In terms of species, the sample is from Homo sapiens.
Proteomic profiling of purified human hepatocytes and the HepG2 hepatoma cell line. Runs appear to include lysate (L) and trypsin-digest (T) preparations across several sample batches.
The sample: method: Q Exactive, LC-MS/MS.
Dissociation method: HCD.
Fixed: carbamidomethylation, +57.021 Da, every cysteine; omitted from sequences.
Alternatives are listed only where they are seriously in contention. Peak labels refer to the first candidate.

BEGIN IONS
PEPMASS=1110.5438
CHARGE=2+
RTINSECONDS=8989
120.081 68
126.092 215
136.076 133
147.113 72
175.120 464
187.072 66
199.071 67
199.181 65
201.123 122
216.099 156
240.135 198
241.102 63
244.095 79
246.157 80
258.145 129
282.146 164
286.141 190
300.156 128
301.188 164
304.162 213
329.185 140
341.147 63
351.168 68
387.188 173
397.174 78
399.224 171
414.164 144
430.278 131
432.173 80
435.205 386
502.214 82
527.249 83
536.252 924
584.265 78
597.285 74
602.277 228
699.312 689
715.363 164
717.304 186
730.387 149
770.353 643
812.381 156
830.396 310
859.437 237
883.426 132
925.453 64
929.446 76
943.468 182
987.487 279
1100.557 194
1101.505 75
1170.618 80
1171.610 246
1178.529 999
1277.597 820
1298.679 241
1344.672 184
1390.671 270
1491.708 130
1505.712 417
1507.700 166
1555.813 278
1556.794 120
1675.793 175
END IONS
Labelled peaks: 175.120 (y1 +R), 304.162 (y2 +E), 435.205 (y3 +M), 536.252 (y4 +T), 699.312 (y5 +Y), 770.353 (y6 +A), 883.426 (y7 +L), 1505.712 (y13), 925.453 (y16^2+ +SEK), 300.156 (b3 +(+42.01)-ISG), 715.363 (b7), 830.396 (b8 +D), 943.468 (b9 +I), 282.146 (b3-H2O), 812.381 (b8-H2O), 216.099 (internal-SGA), 136.076 (imm. Y)
Sequence: (+42.01)-ISGASEKDIVHSALAYTMER
Estimated confidence: more likely than not
Alternatives: ISGASEK(+42.01)DIVHSALAYTMER, less likely
Localization is not certain.
Taxon: Homo sapiens | Neutral mass: 2219.073 Da